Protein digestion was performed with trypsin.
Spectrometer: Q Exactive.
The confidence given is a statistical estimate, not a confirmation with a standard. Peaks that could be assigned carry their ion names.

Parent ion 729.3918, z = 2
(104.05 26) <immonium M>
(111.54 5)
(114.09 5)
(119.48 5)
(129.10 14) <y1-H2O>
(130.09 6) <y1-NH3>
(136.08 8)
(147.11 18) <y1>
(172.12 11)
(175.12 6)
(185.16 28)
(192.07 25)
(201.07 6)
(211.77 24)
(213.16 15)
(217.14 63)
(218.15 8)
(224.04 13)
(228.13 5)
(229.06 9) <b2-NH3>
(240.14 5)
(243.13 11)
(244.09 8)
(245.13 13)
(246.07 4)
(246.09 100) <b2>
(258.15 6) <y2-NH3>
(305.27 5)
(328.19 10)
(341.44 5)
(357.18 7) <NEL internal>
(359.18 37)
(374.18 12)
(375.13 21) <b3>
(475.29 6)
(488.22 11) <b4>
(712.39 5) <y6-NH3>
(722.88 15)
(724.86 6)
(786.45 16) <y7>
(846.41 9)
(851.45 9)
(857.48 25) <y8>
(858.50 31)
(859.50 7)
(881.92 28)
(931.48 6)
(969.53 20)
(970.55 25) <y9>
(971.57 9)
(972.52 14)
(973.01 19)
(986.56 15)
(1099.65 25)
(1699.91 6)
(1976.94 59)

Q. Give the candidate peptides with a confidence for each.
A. MNELLAGLQNVQK
Conf.: 0.99
Alternatives: n/a